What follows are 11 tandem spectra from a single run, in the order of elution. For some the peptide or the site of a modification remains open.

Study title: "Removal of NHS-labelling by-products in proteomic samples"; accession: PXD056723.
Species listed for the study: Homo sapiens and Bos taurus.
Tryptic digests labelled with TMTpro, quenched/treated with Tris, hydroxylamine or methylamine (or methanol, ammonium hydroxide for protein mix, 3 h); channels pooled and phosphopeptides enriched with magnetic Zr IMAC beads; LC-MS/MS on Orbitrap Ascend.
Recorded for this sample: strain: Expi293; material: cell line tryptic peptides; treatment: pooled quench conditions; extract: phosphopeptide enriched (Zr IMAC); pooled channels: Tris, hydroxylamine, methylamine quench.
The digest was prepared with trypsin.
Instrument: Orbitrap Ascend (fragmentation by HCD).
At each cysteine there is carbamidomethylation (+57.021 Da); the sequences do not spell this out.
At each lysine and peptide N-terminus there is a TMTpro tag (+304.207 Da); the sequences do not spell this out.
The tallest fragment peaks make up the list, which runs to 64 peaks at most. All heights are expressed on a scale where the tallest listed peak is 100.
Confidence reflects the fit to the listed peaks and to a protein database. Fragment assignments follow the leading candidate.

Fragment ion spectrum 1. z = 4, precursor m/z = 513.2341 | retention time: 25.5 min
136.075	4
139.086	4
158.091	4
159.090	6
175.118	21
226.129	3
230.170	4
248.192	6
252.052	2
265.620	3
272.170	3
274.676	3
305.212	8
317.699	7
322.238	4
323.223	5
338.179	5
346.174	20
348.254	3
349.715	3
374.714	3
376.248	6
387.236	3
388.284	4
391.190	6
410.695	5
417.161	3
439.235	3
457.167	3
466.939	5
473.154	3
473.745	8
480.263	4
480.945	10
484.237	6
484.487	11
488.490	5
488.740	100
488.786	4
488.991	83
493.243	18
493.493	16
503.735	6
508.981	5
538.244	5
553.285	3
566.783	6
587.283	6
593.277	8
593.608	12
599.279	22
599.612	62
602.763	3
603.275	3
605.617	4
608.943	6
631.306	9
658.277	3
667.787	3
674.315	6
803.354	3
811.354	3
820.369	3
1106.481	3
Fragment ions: y_1 +R at 175.12; y_3 +SE at 391.19; y_6(2+) +SGR at 346.17; y_7(2+) +E at 410.70; y_8(2+) +W at 503.74; b_1 +A at 376.25; b_4(2+) +SRE at 374.71; b_5(2+) +E at 439.24; y_1-NH3 at 158.09; y_5-NH3 at 587.28; y_6-NH3 at 674.32; y_7-NH3 at 803.35; y_9-H3PO4(2+) at 538.24; y_10-H3PO4(2+) at 602.76; b_6-H3PO4(2+) at 473.75; b_7-H3PO4(2+) at 566.78; b_8-H3PO4(2+) at 631.31; a_1 at 348.25; p-H3PO4(4+) at 488.74; p-NH3(4+) at 508.98; imm W at 159.09; tag ion at 305.21; p-H3PO4(4+)+i at 488.99
Candidate peptides:
  ASREES(ph)WESGRSER	99%
Mods: phosphorylation on S6
Calculated monoisotopic mass: 2048.9238 Da
Bonds covered: 8 of 13
Observed mass: 2048.907 Da

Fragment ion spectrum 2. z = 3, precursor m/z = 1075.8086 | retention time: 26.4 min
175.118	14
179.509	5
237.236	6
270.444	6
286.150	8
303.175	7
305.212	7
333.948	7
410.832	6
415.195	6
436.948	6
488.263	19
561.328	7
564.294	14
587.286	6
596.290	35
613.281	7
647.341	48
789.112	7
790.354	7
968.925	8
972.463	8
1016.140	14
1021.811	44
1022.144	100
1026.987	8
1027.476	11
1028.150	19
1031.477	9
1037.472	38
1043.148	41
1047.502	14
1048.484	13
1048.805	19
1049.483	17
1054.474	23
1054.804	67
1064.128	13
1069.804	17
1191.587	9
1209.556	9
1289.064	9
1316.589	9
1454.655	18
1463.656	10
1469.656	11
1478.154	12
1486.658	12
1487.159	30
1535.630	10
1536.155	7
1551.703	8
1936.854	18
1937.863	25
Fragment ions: y_1 +R at 175.12; y_2 +Q at 303.18; y_6 at 647.34; y_10 at 1047.50; y_20 at 1936.85; y_20(2+) at 968.93; b_2 +QQ at 561.33; b_6(2+) at 488.26; y_2-NH3 at 286.15; b_8-H3PO4 at 1191.59; b_8-H3PO4(2+) at 596.29; p-H3PO4(3+) at 1043.15; p-CH4SO(3+) at 1054.47; p-H2O(3+) at 1069.80; tag ion at 305.21; p-CH4SO(3+)+i at 1054.80; y_20+i at 1937.86
Candidate peptides:
  QQNSGRM(ox)S(ph)PMGTASGSNSPTSDSASVQR	85%
  something else	15%
Mods: oxidation on M7 and phosphorylation on S8
Calculated monoisotopic mass: 3224.4148 Da
Bonds covered: 7 of 27
Observed mass: 3224.404 Da

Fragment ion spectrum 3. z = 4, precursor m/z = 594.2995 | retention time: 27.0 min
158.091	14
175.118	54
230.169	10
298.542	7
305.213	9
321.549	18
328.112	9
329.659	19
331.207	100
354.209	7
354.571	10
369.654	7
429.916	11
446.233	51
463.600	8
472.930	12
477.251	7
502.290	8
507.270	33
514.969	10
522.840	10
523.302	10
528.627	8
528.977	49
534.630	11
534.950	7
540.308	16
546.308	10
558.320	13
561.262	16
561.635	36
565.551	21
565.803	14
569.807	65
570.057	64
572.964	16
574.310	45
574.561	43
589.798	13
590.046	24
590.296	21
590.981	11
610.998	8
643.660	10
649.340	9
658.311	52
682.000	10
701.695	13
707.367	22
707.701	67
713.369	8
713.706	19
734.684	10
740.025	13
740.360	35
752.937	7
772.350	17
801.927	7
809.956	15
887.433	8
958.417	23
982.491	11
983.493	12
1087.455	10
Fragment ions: y_1 +R at 175.12; y_3 +GV at 331.21; y_4 +D at 446.23; y_5 +D at 561.26; y_6 +P at 658.31; y_6(2+) at 329.66; y_7 +N at 772.35; y_9 +GE at 958.42; y_10 +E at 1087.46; b_2(3+) +KR at 298.54; b_3(3+) +S(ph) at 354.21; b_5(3+) +VQ at 429.92; b_6(3+) +E at 472.93; b_8(2+) +GE at 801.93; b_8(3+) at 534.95; b_9(3+) +N at 572.96; b_11(3+) +PD at 643.66; b_12(3+) +D at 682.00; y_1-NH3 at 158.09; b_8-H3PO4(2+) at 752.94; b_9-H3PO4(2+) at 809.96; p-H3PO4(4+) at 569.81; p-H2O(4+) at 589.80; p-NH3(4+) at 590.05; internal-PDD at 328.11; tag ion at 305.21; p-H3PO4(4+)+i at 570.06; p-NH3(4+)+i at 590.30
Candidate peptides:
  KRS(ph)VQEGENPDDGVR	99%
Mods: phosphorylation on S3
Calculated monoisotopic mass: 2373.1935 Da
Bonds covered: 10 of 14
Observed mass: 2373.169 Da

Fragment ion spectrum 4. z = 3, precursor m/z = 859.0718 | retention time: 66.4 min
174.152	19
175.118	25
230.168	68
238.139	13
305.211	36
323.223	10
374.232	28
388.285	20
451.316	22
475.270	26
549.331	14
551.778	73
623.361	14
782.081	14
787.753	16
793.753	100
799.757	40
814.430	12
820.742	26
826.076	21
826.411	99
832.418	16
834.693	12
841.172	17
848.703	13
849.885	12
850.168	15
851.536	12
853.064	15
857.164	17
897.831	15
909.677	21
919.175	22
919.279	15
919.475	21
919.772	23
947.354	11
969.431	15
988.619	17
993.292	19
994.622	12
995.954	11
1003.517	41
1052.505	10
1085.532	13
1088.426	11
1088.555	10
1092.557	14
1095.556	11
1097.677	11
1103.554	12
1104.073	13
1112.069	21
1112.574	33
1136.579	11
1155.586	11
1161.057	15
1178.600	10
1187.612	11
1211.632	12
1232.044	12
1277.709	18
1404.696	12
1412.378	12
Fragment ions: y_1 +R at 175.12; y_4 +GSR at 475.27; y_4(2+) at 238.14; y_10(2+) at 551.78; y_21(2+) at 1052.51; b_8 at 969.43; y_10-NH3 at 1085.53; y_21-H3PO4(2+) at 1003.52; b_7-H3PO4 at 814.43; p-H3PO4(3+) at 826.41; p-H2O(3+) at 853.06; tag ion at 305.21
Candidate peptides:
  S(ph)PSGGAAGPLLT(ph)PSQSLDGSRR	90%
Mods: phosphorylation on S1 and phosphorylation on T12
Calculated monoisotopic mass: 2574.2165 Da
Bonds covered: 5 of 21
Observed mass: 2574.194 Da

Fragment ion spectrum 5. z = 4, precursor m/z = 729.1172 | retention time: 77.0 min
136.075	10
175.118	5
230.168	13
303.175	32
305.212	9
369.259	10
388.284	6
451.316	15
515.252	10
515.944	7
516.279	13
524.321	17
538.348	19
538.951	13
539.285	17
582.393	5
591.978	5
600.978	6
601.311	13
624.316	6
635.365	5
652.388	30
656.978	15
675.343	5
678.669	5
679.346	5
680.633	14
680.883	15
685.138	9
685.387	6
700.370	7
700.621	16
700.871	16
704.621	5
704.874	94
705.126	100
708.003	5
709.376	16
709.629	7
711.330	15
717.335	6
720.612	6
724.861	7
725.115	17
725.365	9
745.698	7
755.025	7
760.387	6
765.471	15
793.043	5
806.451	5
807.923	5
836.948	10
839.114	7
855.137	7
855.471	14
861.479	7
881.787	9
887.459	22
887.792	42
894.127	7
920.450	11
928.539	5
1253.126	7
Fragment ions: y_1 +K at 451.32; y_2 +S at 538.35; y_3 +N at 652.39; y_4 +I at 765.47; y_5 +Y at 928.54; y_3-NH3 at 635.37; b_11-H3PO4(2+) at 807.92; p-H3PO4(4+) at 704.62; p-NH3(4+) at 724.86; imm Y at 136.08; tag ion at 305.21; p-NH3(4+)+i at 725.12; p-NH3(4+)+2i at 725.37
Candidate peptides:
  S(ph)ILQEENRRDSWSYINSK	65%
  SILQEENRRDS(ph)WSYINSK	20%
  something else	15%
The peaks do not settle the modification site.
Observed mass: 2912.440 Da

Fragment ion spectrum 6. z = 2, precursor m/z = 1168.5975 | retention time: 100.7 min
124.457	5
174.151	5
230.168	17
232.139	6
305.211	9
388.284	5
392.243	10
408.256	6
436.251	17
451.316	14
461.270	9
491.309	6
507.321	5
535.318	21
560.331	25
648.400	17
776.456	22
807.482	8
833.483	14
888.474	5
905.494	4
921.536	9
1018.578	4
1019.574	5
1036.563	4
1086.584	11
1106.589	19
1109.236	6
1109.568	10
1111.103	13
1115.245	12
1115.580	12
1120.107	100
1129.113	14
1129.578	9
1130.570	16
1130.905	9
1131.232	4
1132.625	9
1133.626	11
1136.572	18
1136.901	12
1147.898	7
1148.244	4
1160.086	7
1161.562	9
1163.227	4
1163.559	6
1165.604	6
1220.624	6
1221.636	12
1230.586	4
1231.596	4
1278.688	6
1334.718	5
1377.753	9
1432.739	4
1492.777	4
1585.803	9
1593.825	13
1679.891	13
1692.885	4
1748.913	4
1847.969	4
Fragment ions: y_1 +K at 451.32; y_4 +ENL at 807.48; y_7 +PSD at 1106.59; y_8 +N at 1220.62; b_1 +S at 392.24; b_2 +V at 491.31; b_8 at 1230.59; b_3-H3PO4 at 560.33; b_6-H3PO4 at 905.49; b_7-H3PO4 at 1018.58; b_8-H3PO4 at 1132.63; p-NH3(2+) at 1160.09; tag ion at 305.21; b_7-H3PO4+i at 1019.57; b_8-H3PO4+i at 1133.63; b_8+i at 1231.60
Candidate peptides:
  SVS(ph)PTFLNPSDENLK	95%
Mods: phosphorylation on S3
Calculated monoisotopic mass: 2335.1958 Da
Bonds covered: 6 of 14
Observed mass: 2335.180 Da

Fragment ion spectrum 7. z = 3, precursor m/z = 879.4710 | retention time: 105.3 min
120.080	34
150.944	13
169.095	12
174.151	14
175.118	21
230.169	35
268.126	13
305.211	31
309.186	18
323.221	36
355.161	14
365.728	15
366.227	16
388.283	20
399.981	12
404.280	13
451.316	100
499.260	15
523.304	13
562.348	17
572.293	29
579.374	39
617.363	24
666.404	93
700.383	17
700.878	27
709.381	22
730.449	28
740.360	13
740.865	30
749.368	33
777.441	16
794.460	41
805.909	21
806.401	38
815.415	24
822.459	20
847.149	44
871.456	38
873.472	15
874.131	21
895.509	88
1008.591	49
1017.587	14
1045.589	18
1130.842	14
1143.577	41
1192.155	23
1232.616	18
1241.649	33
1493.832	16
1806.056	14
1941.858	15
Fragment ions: y_1 +K at 451.32; y_2 +Q at 579.37; y_3 +S at 666.40; y_4 +Q at 794.46; y_5 +T at 895.51; y_6 +L at 1008.59; y_11 at 1493.83; b_7 at 1143.58; b_7(2+) at 572.29; b_13(2+) at 871.46; y_2-NH3 at 562.35; y_4-NH3 at 777.44; b_3-H3PO4 at 617.36; b_3-H3PO4(2+) at 309.19; b_4-H3PO4 at 730.45; b_4-H3PO4(2+) at 365.73; b_7-H3PO4(2+) at 523.30; b_11-H3PO4(2+) at 709.38; b_11-H2O(2+) at 749.37; b_12-H2O(2+) at 805.91; b_12-NH3(2+) at 806.40; p-H2O(3+) at 873.47; internal-PA at 169.10; imm F at 120.08; tag ion at 305.21
Candidate peptides:
  SRS(ph)LPAFPTSSLLTQSQK	70%
  S(ph)RSLPAFPTSSLLTQSQK	30%
The peaks do not settle the modification site.
Observed mass: 2635.391 Da

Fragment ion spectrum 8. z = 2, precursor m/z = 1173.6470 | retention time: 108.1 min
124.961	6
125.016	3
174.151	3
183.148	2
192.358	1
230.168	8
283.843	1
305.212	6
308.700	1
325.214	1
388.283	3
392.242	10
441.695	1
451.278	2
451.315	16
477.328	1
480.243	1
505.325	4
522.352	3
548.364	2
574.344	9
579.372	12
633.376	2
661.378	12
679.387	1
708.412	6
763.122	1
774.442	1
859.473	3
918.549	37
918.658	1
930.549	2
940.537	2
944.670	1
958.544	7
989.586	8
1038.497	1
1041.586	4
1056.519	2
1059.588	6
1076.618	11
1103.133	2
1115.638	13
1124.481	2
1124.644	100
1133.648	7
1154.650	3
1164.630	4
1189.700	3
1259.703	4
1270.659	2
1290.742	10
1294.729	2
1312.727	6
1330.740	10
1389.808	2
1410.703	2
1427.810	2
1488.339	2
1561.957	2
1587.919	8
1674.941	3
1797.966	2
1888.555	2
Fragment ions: y_1 +K at 451.32; y_2 +A at 522.35; y_3 +G at 579.37; y_4 +E at 708.41; y_6 +PL at 918.55; y_7 +A at 989.59; y_8 +S at 1076.62; y_9 +L at 1189.70; y_10 +T at 1290.74; y_11 +V at 1389.81; y_13 +PT at 1587.92; y_14 +S at 1674.94; b_1 +S at 392.24; b_2 +L at 505.33; b_7 at 1056.52; b_9 +TL at 1270.66; b_3-H3PO4 at 574.34; b_4-H3PO4 at 661.38; b_6-H3PO4 at 859.47; b_7-H3PO4 at 958.54; b_8-H3PO4 at 1059.59; b_10-H3PO4 at 1259.70; b_11-H3PO4 at 1330.74; b_11-H2O at 1410.70; b_16-H3PO4 at 1797.97; a_2 at 477.33; p-H3PO4(2+) at 1124.64; p-H2O(2+) at 1164.63; tag ion at 305.21
Candidate peptides:
  SLS(ph)SPTVTLSAPLEGAK	75%
  SLSS(ph)PTVTLSAPLEGAK	10%
The peaks do not settle the modification site.
Observed mass: 2345.279 Da

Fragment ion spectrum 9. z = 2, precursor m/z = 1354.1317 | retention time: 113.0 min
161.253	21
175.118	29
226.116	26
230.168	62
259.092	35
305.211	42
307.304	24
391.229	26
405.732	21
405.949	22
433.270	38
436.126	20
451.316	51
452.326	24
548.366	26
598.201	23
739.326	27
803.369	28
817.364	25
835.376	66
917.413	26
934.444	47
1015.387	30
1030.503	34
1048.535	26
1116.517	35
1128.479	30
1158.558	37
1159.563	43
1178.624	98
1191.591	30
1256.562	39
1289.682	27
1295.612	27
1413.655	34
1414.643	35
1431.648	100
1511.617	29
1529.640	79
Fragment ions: y_11 at 1178.62; b_1 +Q at 433.27; b_6 at 1015.39; b_7 +L at 1128.48; b_8 +Q at 1256.56; b_11 +GTD at 1529.64; b_5-H3PO4 at 803.37; b_6-H3PO4 at 917.41; b_7-H3PO4 at 1030.50; b_8-H3PO4 at 1158.56; b_11-H3PO4 at 1431.65; b_11-H2O at 1511.62; internal-PPPV at 391.23; tag ion at 305.21; b_8-H3PO4+i at 1159.56
Candidate peptides:
  QGS(ph)EDNLQGTDPPPVGEEEVLL	90%
Mods: phosphorylation on S3
Calculated monoisotopic mass: 2706.2598 Da
Bonds covered: 5 of 21
Observed mass: 2706.249 Da

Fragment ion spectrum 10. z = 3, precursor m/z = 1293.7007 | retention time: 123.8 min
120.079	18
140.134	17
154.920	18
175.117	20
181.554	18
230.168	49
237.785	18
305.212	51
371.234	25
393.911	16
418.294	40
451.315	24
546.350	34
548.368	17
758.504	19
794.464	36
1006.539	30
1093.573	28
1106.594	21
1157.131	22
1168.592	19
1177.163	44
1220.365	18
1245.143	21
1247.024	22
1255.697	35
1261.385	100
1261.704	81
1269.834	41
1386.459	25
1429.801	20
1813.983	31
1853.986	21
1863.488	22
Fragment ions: y_1 +K at 451.32; y_6 at 794.46; y_8 +PD at 1006.54; y_9 +S at 1093.57; y_17(2+) at 1177.16; b_1 +I at 418.29; b_2 +Q at 546.35; b_4 +IV at 758.50; imm F at 120.08; tag ion at 305.21
Candidate peptides:
  IQIVT(ph)AVDASGSPKQQFILTSPDGAGTGK	45%
  IQIVTAVDASGS(ph)PKQQFILTSPDGAGTGK	35%
  IQIVTAVDAS(ph)GSPKQQFILTSPDGAGTGK	10%
The peaks do not settle the modification site.
Observed mass: 3878.080 Da

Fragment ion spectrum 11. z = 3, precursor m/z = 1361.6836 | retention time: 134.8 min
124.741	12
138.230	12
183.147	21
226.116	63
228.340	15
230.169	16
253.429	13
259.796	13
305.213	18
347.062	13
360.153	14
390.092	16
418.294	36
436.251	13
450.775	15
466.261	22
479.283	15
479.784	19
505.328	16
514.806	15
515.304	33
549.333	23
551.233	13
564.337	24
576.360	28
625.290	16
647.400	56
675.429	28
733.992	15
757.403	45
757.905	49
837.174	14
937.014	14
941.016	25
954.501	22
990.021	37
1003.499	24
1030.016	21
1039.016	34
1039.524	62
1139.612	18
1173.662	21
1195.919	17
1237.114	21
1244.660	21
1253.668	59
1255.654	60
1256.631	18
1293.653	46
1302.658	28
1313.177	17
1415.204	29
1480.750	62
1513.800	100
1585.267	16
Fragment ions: y_14 at 1480.75; b_1 +L at 418.29; b_2 +S at 505.33; b_3 +A at 576.36; b_4 +A at 647.40; b_8 at 1173.66; b_16(2+) at 1003.50; b_17(2+) +A at 1039.02; b_12-H3PO4 at 1513.80; b_12-H3PO4(2+) at 757.40; b_17-H3PO4(2+) at 990.02; b_17-H2O(2+) at 1030.02; internal-PQ at 226.12; internal-LPQP at 436.25; internal-PPTVA at 466.26; internal-PQPIL at 549.33; tag ion at 305.21; b_12-H3PO4(2+)+i at 757.91; b_17(2+)+i at 1039.52
Candidate peptides:
  LSAAPCIRPSSS(ph)PPTVAPASASLPQPILSNQGILGDE	60%
  LSAAPCIRPSS(ph)SPPTVAPASASLPQPILSNQGILGDE	15%
  LSAAPCIRPS(ph)SSPPTVAPASASLPQPILSNQGILGDE	15%
The peaks do not settle the modification site.
Observed mass: 4082.029 Da